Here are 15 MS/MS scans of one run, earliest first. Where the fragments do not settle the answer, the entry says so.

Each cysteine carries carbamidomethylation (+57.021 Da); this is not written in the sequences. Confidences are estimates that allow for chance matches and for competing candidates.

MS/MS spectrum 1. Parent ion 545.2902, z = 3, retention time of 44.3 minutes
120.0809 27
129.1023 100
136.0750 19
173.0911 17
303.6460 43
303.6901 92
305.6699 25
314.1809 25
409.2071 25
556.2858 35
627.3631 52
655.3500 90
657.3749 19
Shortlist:
1. GLRDNVVEDVKFDK (prob. 0.60)
Neutral mass: 1632.849 Da
Fragment matches:
y3 409.2071
b5 556.2858
b6 655.3500
y1-H2O 129.1023
Imm-F 120.0809

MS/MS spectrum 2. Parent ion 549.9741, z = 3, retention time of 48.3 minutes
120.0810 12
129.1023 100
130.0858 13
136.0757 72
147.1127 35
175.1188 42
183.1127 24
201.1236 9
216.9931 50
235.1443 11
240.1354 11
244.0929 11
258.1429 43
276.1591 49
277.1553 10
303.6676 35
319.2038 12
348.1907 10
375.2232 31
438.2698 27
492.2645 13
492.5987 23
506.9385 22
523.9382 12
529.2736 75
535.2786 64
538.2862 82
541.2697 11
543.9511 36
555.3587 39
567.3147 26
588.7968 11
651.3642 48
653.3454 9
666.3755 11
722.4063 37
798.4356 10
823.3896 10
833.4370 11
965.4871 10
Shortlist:
1. QVKVEVDQAIYVEK (prob. 0.90)
Precursor mass error: +7.6 ppm
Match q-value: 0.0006
Neutral mass: 1646.900 Da
Fragment matches:
y1 147.1127
y3 375.2232
y4 538.2862
y5 651.3642
y6 722.4063
y8 965.4871
b7 798.4356
y1-H2O 129.1023
y1-NH3 130.0858
y2-H2O 258.1429
y7-NH3 833.4370
y10-NH3^2 588.7968
b4-NH3 438.2698
b5-NH3 567.3147
b6-NH3 666.3755
int DQ 244.0929
int IY 277.1553
int AIY 348.1907
Imm-Y 136.0757

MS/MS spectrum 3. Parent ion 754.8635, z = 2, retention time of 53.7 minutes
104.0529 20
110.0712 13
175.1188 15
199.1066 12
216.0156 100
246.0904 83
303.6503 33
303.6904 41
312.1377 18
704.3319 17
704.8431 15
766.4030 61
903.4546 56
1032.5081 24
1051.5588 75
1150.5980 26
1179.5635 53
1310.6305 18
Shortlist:
1. TPMFEHYEVISR (prob. 0.99)
Precursor mass error: -0.3 ppm
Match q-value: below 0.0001
Neutral mass: 1507.712 Da
Fragment matches:
y1 175.1188
y6 766.4030
y7 903.4546
y8 1032.5081
y9 1179.5635
y10 1310.6305
y11^2 704.3319
b2 199.1066
b3-H2O 312.1377
Imm-M 104.0529
Imm-H 110.0712

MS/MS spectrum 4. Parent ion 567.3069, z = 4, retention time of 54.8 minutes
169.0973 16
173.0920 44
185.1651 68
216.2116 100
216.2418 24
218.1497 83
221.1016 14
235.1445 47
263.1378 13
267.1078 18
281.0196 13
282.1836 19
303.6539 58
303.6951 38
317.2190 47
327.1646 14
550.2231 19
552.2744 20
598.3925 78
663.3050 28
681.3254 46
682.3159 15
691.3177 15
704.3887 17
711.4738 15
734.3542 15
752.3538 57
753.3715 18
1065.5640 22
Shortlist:
1. AEEHTIALGQM[Oxidation]TEKIPAIVAK (prob. 0.90)
Precursor mass error: -2.4 ppm
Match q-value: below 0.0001
Neutral mass: 2265.198 Da
Fragment matches:
y2 218.1497
y3 317.2190
y6 598.3925
y7 711.4738
b6 681.3254
b7 752.3538
b5-H2O 550.2231
b6-H2O 663.3050
b7-H2O 734.3542
a2 173.0920
int PA 169.0973
int EH 267.1078
int IPA 282.1836

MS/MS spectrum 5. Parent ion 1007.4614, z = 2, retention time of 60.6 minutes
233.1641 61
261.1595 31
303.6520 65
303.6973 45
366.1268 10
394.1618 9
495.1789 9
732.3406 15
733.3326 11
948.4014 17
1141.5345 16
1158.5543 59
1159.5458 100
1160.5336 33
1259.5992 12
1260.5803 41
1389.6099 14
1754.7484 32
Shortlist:
1. FISDYETPISEHMTSEK (prob. 0.90)
Precursor mass error: +2.2 ppm
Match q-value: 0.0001
Neutral mass: 2012.908 Da
Fragment matches:
y6 732.3406
y8 948.4014
y10 1158.5543
y11 1259.5992
b2 261.1595
y10-NH3 1141.5345
a2 233.1641
int YET 394.1618

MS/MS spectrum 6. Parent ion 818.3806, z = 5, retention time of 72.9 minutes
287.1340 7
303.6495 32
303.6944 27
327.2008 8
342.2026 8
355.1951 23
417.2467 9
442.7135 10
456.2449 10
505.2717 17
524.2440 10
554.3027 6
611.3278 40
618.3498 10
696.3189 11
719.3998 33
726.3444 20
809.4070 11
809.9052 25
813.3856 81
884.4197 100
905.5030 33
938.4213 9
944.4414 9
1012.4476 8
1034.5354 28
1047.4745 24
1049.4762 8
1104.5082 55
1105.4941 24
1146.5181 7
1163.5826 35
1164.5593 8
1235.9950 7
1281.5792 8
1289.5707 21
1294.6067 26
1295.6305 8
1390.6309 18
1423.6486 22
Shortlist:
1. TGTLTQNEMTVNHVWTLNHEYEVTGQGYASDGHLER (prob. 0.90)
Precursor mass error: -2.4 ppm
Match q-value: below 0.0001
Neutral mass: 4086.867 Da
Fragment matches:
y3 417.2467
y4 554.3027
y5 611.3278
y6 726.3444
y7 813.3856
y8 884.4197
y8^2 442.7135
y9 1047.4745
y9^2 524.2440
y10 1104.5082
y12 1289.5707
y13 1390.6309
y22^2 1281.5792
y2-NH3 287.1340
b4-H2O 355.1951
b5-H2O 456.2449

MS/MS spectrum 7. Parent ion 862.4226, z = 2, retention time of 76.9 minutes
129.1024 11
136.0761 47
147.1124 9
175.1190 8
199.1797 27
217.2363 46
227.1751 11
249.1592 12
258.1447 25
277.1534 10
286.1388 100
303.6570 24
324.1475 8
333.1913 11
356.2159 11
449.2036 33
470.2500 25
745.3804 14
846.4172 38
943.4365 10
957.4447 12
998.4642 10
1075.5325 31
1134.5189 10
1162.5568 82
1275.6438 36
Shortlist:
1. DGIYLSTQTGAFHWK (prob. 0.99)
Precursor mass error: -3.4 ppm
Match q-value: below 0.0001
Neutral mass: 1722.831 Da
Fragment matches:
y1 147.1124
y2 333.1913
y3 470.2500
y6 745.3804
y7 846.4172
y9 1075.5325
y10 1162.5568
y11 1275.6438
b3 286.1388
b4 449.2036
y1-H2O 129.1024
y8-NH3 957.4447
a3 258.1447
int IY-CO 249.1592
int IY 277.1534
int HW 324.1475
Imm-Y 136.0761

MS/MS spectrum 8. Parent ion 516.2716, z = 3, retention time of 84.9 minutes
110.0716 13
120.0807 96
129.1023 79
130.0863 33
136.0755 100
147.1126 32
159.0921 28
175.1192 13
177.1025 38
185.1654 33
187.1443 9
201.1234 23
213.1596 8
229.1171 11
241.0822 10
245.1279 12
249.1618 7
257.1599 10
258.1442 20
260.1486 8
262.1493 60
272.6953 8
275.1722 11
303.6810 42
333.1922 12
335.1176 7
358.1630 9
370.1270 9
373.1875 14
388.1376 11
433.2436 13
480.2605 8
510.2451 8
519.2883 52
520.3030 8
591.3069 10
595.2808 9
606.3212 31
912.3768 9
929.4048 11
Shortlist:
1. LVEEELDLSPFQK (prob. 0.90)
Precursor mass error: +0.2 ppm
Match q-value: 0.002
Neutral mass: 1545.793 Da
Fragment matches:
y1 147.1126
y2 275.1722
y4 519.2883
y4^2 260.1486
y5 606.3212
b2 213.1596
y1-H2O 129.1023
y1-NH3 130.0863
y2-H2O 257.1599
y2-NH3 258.1442
a2 185.1654
int PFQ 373.1875
Imm-F 120.0807

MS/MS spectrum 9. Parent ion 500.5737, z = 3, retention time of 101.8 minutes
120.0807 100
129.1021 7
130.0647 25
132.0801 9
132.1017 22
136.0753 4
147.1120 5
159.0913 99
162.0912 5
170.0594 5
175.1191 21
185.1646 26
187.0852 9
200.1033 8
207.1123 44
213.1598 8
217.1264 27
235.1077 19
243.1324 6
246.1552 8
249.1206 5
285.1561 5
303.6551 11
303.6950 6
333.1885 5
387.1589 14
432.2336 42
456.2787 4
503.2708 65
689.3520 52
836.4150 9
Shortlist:
1. SFAQETFWAWAR (prob. 0.99)
Precursor mass error: -0.1 ppm
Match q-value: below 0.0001
Neutral mass: 1498.699 Da
Fragment matches:
y1 175.1191
y2 246.1552
y3 432.2336
y4 503.2708
y5 689.3520
y6 836.4150
b2 235.1077
a2 207.1123
int AQ 200.1033
int TF 249.1206
Imm-F 120.0807
Imm-W 159.0913

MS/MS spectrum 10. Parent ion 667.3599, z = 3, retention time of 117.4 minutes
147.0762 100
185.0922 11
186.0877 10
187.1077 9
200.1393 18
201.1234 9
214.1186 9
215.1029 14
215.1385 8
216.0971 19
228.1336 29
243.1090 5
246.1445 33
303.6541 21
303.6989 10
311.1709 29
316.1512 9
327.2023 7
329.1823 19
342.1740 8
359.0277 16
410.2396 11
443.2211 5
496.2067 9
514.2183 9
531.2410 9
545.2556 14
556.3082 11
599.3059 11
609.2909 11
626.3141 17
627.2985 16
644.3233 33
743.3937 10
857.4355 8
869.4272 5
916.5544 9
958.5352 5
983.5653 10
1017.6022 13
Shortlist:
1. VDTTNLVNAGLTNINLTVQ (prob. 0.90)
Precursor mass error: -0.4 ppm
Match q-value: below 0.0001
Neutral mass: 1999.058 Da
Fragment matches:
y1 147.0762
y2 246.1445
b2 215.1029
b3 316.1512
b5 531.2410
b6 644.3233
b7 743.3937
b8 857.4355
y2-H2O 228.1336
y3-H2O 329.1823
y5-H2O 556.3082
b5-NH3 514.2183
b6-H2O 626.3141
b6-NH3 627.2985
a2 187.1077
int NA 186.0877
int TV 201.1234
int VN 214.1186
int LT 215.1385
int TN 216.0971
int NAG 243.1090
int NLV 327.2023
int TNIN 443.2211

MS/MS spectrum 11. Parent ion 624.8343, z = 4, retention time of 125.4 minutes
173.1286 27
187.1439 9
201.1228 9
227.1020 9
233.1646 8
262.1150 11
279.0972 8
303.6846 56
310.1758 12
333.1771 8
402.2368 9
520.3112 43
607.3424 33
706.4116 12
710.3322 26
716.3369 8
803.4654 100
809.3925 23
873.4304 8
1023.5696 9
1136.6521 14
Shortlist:
1. FKPEIEEFIGEFNLPVSPLYK (prob. 0.90)
Precursor mass error: +3.7 ppm
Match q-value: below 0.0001
Neutral mass: 2495.308 Da
Fragment matches:
y2 310.1758
y4 520.3112
y5 607.3424
y6 706.4116
y7 803.4654
y7^2 402.2368
b7 873.4304
int PE 227.1020

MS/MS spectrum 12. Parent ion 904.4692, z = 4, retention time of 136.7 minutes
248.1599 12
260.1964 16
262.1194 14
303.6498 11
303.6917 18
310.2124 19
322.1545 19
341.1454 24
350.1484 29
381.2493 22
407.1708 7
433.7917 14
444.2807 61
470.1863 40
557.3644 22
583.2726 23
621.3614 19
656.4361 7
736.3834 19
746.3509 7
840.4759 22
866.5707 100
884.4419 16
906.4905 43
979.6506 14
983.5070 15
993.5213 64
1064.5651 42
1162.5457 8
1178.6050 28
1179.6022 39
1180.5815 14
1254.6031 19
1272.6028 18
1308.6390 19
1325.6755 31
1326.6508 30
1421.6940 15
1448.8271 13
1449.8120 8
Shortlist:
1. YWGEPIPIIHWEDGTSTALPENELPLVLPVTK (prob. 0.90)
Precursor mass error: -6.4 ppm
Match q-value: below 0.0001
Neutral mass: 3613.848 Da
Fragment matches:
y2 248.1599
y4 444.2807
y5 557.3644
y6 656.4361
y8 866.5707
y8^2 433.7917
y9 979.6506
y13 1448.8271
b2 350.1484
b3 407.1708
b6 746.3509
a2 322.1545
int PLV 310.2124
int PEN 341.1454
int PENE 470.1863
int PENEL 583.2726
Further peaks fit a co-eluting peptide: VLVSVENVDTDTIFNASGLDFDVLK (3+), giving y2 260.1964, y5 621.3614, y6 736.3834, b8 840.4759, y8 906.4905, y9 993.5213, y10 1064.5651, y11 1178.6050, y12 1325.6755

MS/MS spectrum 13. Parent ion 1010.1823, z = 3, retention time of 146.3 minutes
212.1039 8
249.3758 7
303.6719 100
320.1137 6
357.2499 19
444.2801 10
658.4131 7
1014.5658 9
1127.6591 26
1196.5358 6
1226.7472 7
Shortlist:
1. MGMVFQQFNLFPNM[Oxidation]TVLENITLSPIK (prob. 0.45)
2. MGM[Oxidation]VFQQFNLFPNMTVLENITLSPIK (prob. 0.25)
3. M[Oxidation]GMVFQQFNLFPNMTVLENITLSPIK (prob. 0.20)
The doubt is over which residue is modified.
Neutral mass: 3027.525 Da
Fragment matches under the best match:
y3 357.2499
y4 444.2801
y6 658.4131
y9 1014.5658
y10 1127.6591
y11 1226.7472
b3 320.1137
b10 1196.5358
int PN 212.1039

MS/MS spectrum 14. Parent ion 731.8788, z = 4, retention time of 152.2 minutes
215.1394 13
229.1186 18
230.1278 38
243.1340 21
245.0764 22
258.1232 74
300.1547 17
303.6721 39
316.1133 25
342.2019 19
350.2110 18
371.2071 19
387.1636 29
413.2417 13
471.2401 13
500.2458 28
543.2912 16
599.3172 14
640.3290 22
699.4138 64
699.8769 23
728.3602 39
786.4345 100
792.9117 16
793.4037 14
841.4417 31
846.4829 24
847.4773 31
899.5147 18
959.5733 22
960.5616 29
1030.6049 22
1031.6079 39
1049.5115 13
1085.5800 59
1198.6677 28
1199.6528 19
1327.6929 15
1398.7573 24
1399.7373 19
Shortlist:
1. AWLEVEILADEAWAELGEIPKEDVAK (prob. 0.99)
Precursor mass error: +0.2 ppm
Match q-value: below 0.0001
Neutral mass: 2923.486 Da
Fragment matches:
y7 786.4345
y8 899.5147
y10 1085.5800
y10^2 543.2912
y11 1198.6677
y12 1327.6929
y13 1398.7573
y13^2 699.8769
y14^2 792.9117
b2 258.1232
b3 371.2071
b4 500.2458
b5 599.3172
b6 728.3602
b7 841.4417
a2 230.1278
int LE-CO 215.1394
int EV 229.1186
int LE 243.1340
int DE 245.0764
int LAD 300.1547
int ADE 316.1133
int LEV 342.2019
int EAW 387.1636
int ILAD 413.2417
int LEVE 471.2401
int PKEDVA 640.3290

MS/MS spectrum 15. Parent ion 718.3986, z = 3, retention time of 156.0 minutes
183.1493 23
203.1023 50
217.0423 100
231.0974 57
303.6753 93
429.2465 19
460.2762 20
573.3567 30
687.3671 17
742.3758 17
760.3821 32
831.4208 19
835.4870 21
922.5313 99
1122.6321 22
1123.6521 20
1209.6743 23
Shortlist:
1. TETAPLFALSSISYVLELAK (prob. 0.90)
Precursor mass error: +3.4 ppm
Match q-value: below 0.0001
Neutral mass: 2152.174 Da
Fragment matches:
y4 460.2762
y5 573.3567
y7 835.4870
y8 922.5313
y10 1122.6321
y11 1209.6743
b2 231.0974
b7 760.3821
b8 831.4208
b7-H2O 742.3758
a2 203.1023
int APLF 429.2465

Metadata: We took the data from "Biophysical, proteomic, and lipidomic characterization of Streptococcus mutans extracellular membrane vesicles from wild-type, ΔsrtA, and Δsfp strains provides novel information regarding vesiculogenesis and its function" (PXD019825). The origin of the sample is Streptococcus mutans serotype C. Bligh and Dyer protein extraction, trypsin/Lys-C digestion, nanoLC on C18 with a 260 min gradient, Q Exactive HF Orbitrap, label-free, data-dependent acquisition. Sample conditions: material: cytoplasmic membrane; medium: Terleckyj defined medium; genotype: wild type. The proteins had been digested by trypsin. Data acquired on Q Exactive HF.